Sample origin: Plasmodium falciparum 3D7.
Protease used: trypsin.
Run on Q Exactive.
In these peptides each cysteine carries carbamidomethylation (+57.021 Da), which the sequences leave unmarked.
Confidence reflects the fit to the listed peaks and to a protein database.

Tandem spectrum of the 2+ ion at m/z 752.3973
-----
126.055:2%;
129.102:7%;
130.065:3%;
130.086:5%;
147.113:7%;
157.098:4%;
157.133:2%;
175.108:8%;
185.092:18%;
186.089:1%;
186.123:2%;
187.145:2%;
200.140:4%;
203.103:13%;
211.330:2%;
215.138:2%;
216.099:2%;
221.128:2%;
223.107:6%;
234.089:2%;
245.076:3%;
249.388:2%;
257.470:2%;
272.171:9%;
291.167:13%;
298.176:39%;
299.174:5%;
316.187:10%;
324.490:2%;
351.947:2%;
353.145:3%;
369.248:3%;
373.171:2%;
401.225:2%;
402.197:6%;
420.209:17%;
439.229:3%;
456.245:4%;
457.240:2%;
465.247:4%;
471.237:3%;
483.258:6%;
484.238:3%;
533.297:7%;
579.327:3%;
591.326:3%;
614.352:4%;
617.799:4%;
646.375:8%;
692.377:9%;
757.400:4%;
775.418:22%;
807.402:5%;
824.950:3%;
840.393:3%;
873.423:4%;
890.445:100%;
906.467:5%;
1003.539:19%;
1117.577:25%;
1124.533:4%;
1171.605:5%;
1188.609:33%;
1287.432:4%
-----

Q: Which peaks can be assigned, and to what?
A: 129.102 is y1-H2O | 130.086 is y1-NH3 | 147.113 is y1 | 175.108 is a2 | 185.092 is b2-H2O | 186.089 is AN internal | 187.145 is TI-CO internal | 203.103 is b2 | 215.138 is TI internal | 245.076 is N[Deamidated]E internal | 291.167 is y3 | 298.176 is b3-H2O | 299.174 is IAN internal | 316.187 is b3 | 402.197 is y4-H2O | 420.209 is y4 | 483.258 is b5-H2O | 484.238 is b5-NH3 | 533.297 is y5 | 614.352 is b6 | 646.375 is y6 | 757.400 is y7-H2O | 775.418 is y7 | 873.423 is y8-NH3 | 890.445 is y8 | 1003.539 is y9 | 1117.577 is y10 | 1188.609 is y11

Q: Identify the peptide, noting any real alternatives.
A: TTIANIN[Deamidated]ELIEGSK (prob. 99%)

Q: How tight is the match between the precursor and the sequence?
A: The calculated m/z is 752.3987, so the error is -1.8 ppm.

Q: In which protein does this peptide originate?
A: Merozoite surface protein 1 (MSP1, Q8I0U8), residues 262 to 275.

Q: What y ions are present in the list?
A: y1, y3, y4, y5, y6, y7, y8, y9, y10 and y11.

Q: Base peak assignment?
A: The peak at m/z 890.445 belongs to y8, i.e. the last 8 residues (NELIEGSK), charge 1+.